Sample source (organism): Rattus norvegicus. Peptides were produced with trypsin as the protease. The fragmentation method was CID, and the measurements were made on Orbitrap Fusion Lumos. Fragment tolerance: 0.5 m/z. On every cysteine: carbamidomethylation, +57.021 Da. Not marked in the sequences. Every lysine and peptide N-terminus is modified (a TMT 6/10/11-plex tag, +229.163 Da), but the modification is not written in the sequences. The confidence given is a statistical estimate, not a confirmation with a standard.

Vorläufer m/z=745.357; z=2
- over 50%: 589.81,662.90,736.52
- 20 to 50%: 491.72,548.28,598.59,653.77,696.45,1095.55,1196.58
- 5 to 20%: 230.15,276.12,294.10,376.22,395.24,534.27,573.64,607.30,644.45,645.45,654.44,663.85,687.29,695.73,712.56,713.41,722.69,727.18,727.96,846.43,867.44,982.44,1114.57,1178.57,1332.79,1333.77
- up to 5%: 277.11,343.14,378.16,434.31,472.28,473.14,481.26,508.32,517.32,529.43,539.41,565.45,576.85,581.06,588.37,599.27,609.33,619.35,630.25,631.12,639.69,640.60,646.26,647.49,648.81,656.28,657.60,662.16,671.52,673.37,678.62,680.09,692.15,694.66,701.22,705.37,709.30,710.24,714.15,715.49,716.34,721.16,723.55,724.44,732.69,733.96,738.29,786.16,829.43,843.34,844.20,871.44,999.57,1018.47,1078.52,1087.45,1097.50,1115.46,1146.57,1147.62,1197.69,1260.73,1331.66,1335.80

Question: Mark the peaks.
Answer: 276.12 y2-H2O; 294.10 y2; 378.16 y3-NH3; 395.24 y3; 481.26 b2; 491.72 b6++; 508.32 y4; 548.28 b7++; 609.33 b3; 662.90 b9++; 736.52 precursor-H2O++; 738.29 b4; 867.44 b5; 982.44 b6; 1078.52 b7-NH3; 1095.55 b7; 1146.57 y9; 1178.57 b8-H2O; 1196.58 b8; 1197.69 b8 isotope

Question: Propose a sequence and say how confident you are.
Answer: NHQEEDLTQF (0.99)

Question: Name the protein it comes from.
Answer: Protein canopy homolog 3 (Cnpy3, G3V828), residues 267 to 276.

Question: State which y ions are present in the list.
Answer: y2, y3, y4 and y9.

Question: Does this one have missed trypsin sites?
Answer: Zero.